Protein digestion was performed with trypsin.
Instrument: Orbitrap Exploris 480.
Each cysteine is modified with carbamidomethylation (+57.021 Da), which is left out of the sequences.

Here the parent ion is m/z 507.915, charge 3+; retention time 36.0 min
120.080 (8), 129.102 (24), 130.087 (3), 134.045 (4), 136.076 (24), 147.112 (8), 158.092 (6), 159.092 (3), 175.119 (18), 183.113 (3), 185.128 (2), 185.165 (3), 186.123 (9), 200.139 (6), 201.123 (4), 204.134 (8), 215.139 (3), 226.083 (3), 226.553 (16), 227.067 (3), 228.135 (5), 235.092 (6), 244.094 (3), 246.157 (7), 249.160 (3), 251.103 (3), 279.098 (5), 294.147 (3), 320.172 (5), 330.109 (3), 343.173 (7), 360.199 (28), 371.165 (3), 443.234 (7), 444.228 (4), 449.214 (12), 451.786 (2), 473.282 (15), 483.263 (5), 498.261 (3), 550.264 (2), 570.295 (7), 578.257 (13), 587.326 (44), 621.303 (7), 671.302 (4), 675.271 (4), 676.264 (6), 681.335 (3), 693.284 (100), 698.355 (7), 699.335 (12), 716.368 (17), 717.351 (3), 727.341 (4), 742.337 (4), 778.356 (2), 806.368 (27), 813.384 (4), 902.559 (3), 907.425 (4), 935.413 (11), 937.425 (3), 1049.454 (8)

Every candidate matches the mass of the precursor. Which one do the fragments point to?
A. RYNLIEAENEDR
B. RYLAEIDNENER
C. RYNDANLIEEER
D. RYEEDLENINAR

(D)
In terms of matched b and y ions, the counts are 2 for A, 2 for B, 2 for C and 13 for D.

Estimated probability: 0.99
Matched peaks:
175.119  y1
246.157  y2
360.199  y3
473.282  y4
587.326  y5
716.368  y6
320.172  b2
449.214  b3
578.257  b4
693.284  b5
806.368  b6
935.413  b7
1049.454  b8
158.092  y1-NH3
343.173  y3-NH3
570.295  y5-NH3
698.355  y6-H2O
699.335  y6-NH3
675.271  b5-H2O
676.264  b5-NH3
550.264  a4
200.139  internal NI-CO
226.083  internal EN-H2O
228.135  internal NI
244.094  internal EN
136.076  imm. Y